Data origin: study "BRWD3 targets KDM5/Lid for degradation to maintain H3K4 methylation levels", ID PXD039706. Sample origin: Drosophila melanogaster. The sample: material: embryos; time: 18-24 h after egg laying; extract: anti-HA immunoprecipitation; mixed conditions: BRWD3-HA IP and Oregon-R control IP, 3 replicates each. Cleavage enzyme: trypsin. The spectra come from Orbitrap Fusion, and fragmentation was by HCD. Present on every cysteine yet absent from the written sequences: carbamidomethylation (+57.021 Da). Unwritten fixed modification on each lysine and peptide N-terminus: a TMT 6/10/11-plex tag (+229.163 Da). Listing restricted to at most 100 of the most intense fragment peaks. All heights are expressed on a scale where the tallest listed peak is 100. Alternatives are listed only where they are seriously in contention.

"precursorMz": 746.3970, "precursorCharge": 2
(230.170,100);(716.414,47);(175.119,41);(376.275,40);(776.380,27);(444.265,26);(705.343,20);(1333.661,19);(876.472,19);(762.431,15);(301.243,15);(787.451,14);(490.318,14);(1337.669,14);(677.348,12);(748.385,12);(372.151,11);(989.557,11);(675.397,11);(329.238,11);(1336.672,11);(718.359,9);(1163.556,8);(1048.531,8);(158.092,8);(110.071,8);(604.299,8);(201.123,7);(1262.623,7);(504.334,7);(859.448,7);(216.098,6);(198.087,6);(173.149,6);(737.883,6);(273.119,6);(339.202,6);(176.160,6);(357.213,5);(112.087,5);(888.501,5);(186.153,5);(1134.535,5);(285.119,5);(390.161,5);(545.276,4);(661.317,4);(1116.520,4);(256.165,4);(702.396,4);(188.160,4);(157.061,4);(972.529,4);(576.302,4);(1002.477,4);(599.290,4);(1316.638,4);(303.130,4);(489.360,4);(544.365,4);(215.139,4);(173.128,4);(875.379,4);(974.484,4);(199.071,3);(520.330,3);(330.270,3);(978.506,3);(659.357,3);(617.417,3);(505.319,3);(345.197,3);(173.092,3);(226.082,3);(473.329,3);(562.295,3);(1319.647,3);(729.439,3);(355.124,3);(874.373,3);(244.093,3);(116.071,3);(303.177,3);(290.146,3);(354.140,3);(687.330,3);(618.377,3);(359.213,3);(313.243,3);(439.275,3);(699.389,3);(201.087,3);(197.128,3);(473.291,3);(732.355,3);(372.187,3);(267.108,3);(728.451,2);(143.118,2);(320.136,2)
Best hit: VDCTAPENK
Confidence in the match: firm, 99%
Calculated monoisotopic mass: 1490.7805 Da; Precursor error: -0.7 ppm; Protein match: Thioredoxin domain-containing protein 5 homolog (prtp, Q9VYV3); Organism: Drosophila melanogaster; Precursor neutral mass: 1490.779 Da; Order not fixed by the main ion series: P6-E7
Fragment matches: 230.170 is intact tag; 301.243 is a_1; 329.238 is b_1; 376.275 is y_1; 444.265 is b_2; 473.291 is y_2-NH3; 490.318 is y_2; 576.302 is a_3; 604.299 is b_3; 677.348 is a_4; 687.330 is b_4-H2O; 699.389 is y_4-NH3; 705.343 is b_4; 716.414 is y_4; 737.883 is prec-NH3++; 748.385 is a_5; 776.380 is b_5; 787.451 is y_5; 888.501 is y_6; 974.484 is a_7; 1002.477 is b_7; 1048.531 is y_7; 1116.520 is b_8; 1163.556 is y_8